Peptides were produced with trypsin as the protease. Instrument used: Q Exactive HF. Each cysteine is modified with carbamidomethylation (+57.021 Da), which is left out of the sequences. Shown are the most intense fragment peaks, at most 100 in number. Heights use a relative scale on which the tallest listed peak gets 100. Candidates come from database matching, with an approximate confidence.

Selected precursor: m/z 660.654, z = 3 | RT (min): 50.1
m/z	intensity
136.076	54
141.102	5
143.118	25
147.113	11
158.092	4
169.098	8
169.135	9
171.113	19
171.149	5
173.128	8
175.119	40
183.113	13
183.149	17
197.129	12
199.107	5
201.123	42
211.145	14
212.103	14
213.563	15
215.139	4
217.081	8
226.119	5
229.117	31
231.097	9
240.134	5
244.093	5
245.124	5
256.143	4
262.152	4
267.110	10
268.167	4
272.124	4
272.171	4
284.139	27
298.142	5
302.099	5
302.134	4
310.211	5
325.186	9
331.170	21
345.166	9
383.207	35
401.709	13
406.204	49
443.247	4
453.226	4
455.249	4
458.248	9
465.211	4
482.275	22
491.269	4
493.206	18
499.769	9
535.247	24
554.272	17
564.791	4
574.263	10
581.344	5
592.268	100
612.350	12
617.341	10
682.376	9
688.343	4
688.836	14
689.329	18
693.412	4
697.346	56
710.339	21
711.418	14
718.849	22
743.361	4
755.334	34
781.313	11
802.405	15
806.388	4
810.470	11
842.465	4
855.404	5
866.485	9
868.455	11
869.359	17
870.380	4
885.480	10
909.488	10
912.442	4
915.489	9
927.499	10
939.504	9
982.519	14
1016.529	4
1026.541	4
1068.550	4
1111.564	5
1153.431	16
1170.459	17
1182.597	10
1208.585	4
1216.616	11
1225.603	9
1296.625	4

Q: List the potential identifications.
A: KTPWVVVGDENYGEGSSR
How sure: 99%

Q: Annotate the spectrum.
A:
175.119 y1
262.152 y2
406.204 y4
535.247 y5
592.268 y6
755.334 y7
869.359 y8
1170.459 y11
612.350 b5
711.418 b6
982.519 b9
1111.564 b10
1225.603 b11
158.092 y1-17
245.124 y2-17
331.170 y3-18
574.263 y6-18
1153.431 y11-17
693.412 b6-18
1208.585 b11-17
244.093 internal GEG
272.124 internal VGD
302.099 internal GDE
383.207 internal PWV
482.275 internal PWVV
581.344 internal PWVVV
136.076 immonium Y

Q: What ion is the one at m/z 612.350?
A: m/z 612.350 is identified as b5, representing the first 5 residues (KTPWV), charge 1+.

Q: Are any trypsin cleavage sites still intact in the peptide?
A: 1 (after K1).

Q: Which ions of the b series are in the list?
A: b5, b6, b9, b10 and b11.

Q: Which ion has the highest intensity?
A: At m/z 592.268: y6, corresponding to the last 6 residues (GEGSSR), charge 1+.